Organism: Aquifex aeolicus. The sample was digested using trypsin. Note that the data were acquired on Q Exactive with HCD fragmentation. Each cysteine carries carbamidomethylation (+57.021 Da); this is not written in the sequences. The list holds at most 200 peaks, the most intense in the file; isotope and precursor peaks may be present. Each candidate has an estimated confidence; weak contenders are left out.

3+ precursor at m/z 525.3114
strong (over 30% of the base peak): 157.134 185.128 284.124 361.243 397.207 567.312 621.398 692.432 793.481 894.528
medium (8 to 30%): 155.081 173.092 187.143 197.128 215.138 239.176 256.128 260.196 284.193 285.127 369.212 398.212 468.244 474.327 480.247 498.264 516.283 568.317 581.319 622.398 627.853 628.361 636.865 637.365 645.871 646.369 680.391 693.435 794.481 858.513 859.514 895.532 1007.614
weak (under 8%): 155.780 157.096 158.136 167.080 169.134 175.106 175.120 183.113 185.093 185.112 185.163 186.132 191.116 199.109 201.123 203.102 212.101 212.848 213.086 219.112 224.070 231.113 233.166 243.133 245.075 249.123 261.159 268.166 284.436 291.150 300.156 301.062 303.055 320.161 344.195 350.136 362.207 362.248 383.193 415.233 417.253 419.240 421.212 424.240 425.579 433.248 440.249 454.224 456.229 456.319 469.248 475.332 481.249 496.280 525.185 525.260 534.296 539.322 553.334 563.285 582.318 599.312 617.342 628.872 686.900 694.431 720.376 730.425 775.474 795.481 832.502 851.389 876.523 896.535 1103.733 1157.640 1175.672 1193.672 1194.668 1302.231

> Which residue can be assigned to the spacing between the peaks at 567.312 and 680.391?
Subtraction gives 113.079, which matches the residue mass of leucine or isoleucine (L/I) (113.084).

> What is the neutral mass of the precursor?
1572.912 Da; that is (m/z − 1.00728) times 3.

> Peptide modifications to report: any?
No, none.

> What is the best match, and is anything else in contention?
IAVPGELTTAFLTLK [99%]

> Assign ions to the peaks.
155.081 internal PG; 157.134 a2; 158.136 a2 iso1; 169.134 internal VP-28; 173.092 internal TA; 175.106 internal TT-28; 185.093 internal TT-18; 185.128 b2; 186.132 b2 iso1; 187.143 internal LT-28; 191.116 internal AF-28; 197.128 internal VP; 203.102 internal TT; 215.138 internal LT; 219.112 internal AF; 233.166 internal FL-28; 243.133 internal EL; 260.196 y2; 261.159 internal FL; 268.166 internal AVP; 284.124 internal PGE; 284.193 b3; 285.127 internal PGE iso1; 300.156 internal GEL; 320.161 internal TAF; 344.195 internal FLT-18; 361.243 y3; 362.207 internal FLT; 362.248 y3 iso1; 383.193 internal VPGE; 397.207 internal PGEL; 398.212 internal PGEL iso1; 456.319 y4-18; 474.327 y4; 475.332 y4 iso1; 567.312 b6; 568.317 b6 iso1; 621.398 y5; 622.398 y5 iso1; 636.865 y12-18(2+); 637.365 y12-18(2+) iso1; 645.871 y12(2+); 646.369 y12(2+) iso1; 680.391 b7; 692.432 y6; 693.435 y6 iso1; 775.474 y7-18; 793.481 y7; 794.481 y7 iso1; 795.481 y7 iso2; 876.523 y8-18; 894.528 y8; 895.532 y8 iso1; 896.535 y8 iso2; 1007.614 y9; 1175.672 y11-18; 1193.672 y11; 1194.668 y11 iso1

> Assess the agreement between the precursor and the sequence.
-0.2 ppm, based on a calculated m/z of 525.3115.

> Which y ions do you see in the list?
y2, y3, y4, y5, y6, y7, y8, y9, y11 and y12.

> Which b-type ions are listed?
b2, b3, b6 and b7.